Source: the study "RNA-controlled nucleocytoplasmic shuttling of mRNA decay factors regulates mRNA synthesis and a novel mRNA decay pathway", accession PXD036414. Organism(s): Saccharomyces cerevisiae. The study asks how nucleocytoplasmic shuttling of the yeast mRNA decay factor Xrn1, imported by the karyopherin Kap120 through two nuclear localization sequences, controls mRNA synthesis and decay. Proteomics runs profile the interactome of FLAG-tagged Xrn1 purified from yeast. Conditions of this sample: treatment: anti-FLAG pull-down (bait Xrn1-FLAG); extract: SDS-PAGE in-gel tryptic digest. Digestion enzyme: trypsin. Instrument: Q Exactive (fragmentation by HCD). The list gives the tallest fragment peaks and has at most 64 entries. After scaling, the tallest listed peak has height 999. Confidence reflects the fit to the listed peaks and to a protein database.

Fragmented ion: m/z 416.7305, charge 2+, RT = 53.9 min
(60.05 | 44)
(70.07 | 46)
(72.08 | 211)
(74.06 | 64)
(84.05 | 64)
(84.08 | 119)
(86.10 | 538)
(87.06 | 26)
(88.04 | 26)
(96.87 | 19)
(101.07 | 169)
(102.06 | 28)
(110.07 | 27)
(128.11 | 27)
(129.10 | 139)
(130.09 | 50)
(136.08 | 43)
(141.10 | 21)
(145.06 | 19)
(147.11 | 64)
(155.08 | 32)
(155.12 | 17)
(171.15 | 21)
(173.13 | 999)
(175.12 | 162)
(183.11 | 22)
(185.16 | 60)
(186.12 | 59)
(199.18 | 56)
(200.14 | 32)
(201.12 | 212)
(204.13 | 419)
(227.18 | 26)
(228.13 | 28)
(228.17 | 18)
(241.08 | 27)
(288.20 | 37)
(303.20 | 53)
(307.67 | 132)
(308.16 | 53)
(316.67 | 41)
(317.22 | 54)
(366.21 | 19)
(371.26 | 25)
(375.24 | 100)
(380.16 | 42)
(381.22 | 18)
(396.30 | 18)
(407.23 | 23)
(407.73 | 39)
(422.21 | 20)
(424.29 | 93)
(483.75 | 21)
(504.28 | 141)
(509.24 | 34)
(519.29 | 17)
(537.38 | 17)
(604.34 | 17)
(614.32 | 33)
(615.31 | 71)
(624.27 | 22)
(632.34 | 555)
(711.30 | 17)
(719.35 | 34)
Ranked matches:
  TVQESLR (confidence 0.99)
PTMs: none
Theoretical neutral mass: 831.4450 Da
Intensity explained: 67%
Bonds covered: 6 of 6
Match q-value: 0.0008
Protein: Alpha-1,2-mannosyltransferase MNN5 (MNN5, P46982)
Residues: 115-121
Taxon: Saccharomyces cerevisiae
Fragment annotation:
(60.05 | 44) "imm S"
(70.07 | 46) "n/a"
(72.08 | 211) "imm V"
(74.06 | 64) "a1+"
(84.05 | 64) "imm E-H2O"
(84.08 | 119) "n/a"
(86.10 | 538) "imm L/I"
(87.06 | 26) "n/a"
(88.04 | 26) "n/a"
(96.87 | 19) "n/a"
(101.07 | 169) "imm Q"
(102.06 | 28) "imm E"
(110.07 | 27) "n/a"
(128.11 | 27) "n/a"
(129.10 | 139) "n/a"
(130.09 | 50) "n/a"
(136.08 | 43) "n/a"
(141.10 | 21) "n/a"
(145.06 | 19) "n/a"
(147.11 | 64) "n/a"
(155.08 | 32) "n/a"
(155.12 | 17) "n/a"
(171.15 | 21) "n/a"
(173.13 | 999) "a2+"
(175.12 | 162) "y1+"
(183.11 | 22) "b2-H2O+"
(185.16 | 60) "n/a"
(186.12 | 59) "n/a"
(199.18 | 56) "n/a"
(200.14 | 32) "int(VQ-CO)"
(201.12 | 212) "b2+"
(204.13 | 419) "n/a"
(227.18 | 26) "n/a"
(228.13 | 28) "int(VQ)"
(228.17 | 18) "n/a"
(241.08 | 27) "n/a"
(288.20 | 37) "y2+"
(303.20 | 53) "n/a"
(307.67 | 132) "y5-H2O++"
(308.16 | 53) "y5-NH3++"
(316.67 | 41) "y5++"
(317.22 | 54) "n/a"
(366.21 | 19) "y6++"
(371.26 | 25) "n/a"
(375.24 | 100) "y3+"
(380.16 | 42) "n/a"
(381.22 | 18) "n/a"
(396.30 | 18) "n/a"
(407.23 | 23) "n/a"
(407.73 | 39) "parent-H2O++"
(422.21 | 20) "n/a"
(424.29 | 93) "n/a"
(483.75 | 21) "n/a"
(504.28 | 141) "y4+"
(509.24 | 34) "n/a"
(519.29 | 17) "n/a"
(537.38 | 17) "n/a"
(604.34 | 17) "n/a"
(614.32 | 33) "y5-H2O+"
(615.31 | 71) "y5-NH3+"
(624.27 | 22) "n/a"
(632.34 | 555) "y5+"
(711.30 | 17) "n/a"
(719.35 | 34) "n/a"